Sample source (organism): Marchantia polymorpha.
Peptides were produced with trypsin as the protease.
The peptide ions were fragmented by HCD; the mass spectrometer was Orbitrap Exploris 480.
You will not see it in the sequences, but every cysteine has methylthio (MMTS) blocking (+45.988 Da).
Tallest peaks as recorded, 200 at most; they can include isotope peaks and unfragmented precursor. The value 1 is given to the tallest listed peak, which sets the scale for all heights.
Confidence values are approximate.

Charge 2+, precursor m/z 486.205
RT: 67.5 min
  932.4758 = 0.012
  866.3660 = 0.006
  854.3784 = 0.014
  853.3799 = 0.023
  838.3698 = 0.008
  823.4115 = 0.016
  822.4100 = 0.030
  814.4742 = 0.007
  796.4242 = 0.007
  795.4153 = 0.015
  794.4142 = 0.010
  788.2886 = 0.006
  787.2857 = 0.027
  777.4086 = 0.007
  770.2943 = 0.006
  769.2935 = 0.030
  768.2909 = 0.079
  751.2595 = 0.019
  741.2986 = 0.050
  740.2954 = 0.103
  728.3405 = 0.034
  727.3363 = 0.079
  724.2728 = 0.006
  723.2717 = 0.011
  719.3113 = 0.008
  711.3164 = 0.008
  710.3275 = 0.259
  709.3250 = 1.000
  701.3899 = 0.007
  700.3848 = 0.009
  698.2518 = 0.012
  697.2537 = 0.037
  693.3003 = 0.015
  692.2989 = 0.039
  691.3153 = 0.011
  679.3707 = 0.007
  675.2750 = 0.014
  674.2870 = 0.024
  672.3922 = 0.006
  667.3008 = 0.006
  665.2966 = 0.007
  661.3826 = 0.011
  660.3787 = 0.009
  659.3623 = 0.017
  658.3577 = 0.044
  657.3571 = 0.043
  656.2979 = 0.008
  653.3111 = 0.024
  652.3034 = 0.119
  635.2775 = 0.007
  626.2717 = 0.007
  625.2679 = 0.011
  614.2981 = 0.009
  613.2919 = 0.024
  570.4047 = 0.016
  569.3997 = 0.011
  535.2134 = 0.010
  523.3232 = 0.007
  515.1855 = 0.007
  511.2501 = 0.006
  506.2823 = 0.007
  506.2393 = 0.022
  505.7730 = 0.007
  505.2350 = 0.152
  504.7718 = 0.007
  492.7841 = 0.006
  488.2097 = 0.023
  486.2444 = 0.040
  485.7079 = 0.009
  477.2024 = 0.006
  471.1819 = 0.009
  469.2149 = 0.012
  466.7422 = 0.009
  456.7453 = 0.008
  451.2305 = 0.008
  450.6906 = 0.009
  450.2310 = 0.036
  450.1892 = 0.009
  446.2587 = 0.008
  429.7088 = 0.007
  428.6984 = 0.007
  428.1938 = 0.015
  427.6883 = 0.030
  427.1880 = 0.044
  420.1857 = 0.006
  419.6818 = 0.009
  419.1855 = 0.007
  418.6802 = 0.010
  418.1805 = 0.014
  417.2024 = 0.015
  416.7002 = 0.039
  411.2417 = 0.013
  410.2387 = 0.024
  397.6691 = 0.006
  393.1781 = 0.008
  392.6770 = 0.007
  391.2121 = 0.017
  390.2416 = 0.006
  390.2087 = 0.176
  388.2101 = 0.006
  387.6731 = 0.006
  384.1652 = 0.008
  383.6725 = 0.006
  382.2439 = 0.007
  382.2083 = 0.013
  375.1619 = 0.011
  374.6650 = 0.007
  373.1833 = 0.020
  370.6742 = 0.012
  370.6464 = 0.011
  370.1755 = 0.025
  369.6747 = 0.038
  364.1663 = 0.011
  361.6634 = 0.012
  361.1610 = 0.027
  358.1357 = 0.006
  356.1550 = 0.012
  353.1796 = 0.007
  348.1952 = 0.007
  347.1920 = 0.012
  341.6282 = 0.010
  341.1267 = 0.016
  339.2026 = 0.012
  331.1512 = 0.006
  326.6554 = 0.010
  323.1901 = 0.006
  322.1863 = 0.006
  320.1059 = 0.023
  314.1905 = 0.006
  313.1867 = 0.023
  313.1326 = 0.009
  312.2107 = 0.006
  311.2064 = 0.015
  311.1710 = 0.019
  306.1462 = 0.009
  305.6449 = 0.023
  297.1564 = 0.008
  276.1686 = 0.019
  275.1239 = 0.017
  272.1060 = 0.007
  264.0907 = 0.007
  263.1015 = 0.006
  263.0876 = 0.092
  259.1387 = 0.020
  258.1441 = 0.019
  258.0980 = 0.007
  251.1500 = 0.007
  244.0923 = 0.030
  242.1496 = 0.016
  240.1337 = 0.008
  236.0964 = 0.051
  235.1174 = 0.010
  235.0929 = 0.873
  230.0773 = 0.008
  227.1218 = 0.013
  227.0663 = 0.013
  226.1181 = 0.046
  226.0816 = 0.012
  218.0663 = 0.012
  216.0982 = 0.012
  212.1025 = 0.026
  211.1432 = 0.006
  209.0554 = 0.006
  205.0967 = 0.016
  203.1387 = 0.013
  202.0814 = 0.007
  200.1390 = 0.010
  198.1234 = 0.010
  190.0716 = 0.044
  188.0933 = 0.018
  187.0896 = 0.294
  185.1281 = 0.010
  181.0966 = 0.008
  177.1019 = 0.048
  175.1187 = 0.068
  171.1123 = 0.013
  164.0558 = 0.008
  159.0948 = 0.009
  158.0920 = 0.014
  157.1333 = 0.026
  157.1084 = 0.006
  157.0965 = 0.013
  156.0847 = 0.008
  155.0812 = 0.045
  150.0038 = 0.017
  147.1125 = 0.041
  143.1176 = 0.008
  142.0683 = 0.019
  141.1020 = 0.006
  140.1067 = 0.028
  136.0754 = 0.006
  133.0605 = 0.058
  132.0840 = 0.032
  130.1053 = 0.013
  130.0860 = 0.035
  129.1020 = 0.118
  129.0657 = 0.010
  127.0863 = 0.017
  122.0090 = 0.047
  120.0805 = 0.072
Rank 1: CLGFDNTR
Confidence in the match: 0.99
Lower-ranked matches: none
Mods: only the fixed ones
Molecular formula: C39H62N12O13S2
Theoretical neutral mass: 970.4001 Da
Explained intensity: 53%
Backbone bonds with an ion: 7 of 7
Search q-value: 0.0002
Marked peaks: 175.1187 y1 +R; 276.1686 y2 +T; 390.2087 y3 +N; 505.2350 y4 +D; 652.3034 y5 +F; 326.6554 y5^2; 709.3250 y6 +G; 822.4100 y7 +L; 263.0876 b2 +CL; 320.1059 b3 +G; 157.1084 y1-H2O; 158.0920 y1-NH3; 259.1387 y2-NH3; 373.1833 y3-NH3; 488.2097 y4-NH3; 635.2775 y5-NH3; 691.3153 y6-H2O; 692.2989 y6-NH3; 122.0090 a1; 235.0929 a2; 477.2024 parent-H2O^2; 143.1176 internal-LG-CO; 171.1123 internal-LG; 177.1019 internal-GF-CO; 202.0814 internal-DN-CO; 205.0967 internal-GF; 216.0982 internal-NT; 230.0773 internal-DN; 263.1015 internal-FD; 120.0805 Imm-F; 236.0964 a2+i; 264.0907 b2+i; 391.2121 y3+i; 506.2393 y4+i; 653.3111 y5+i; 693.3003 y6-NH3+i; 710.3275 y6+i; 823.4115 y7+i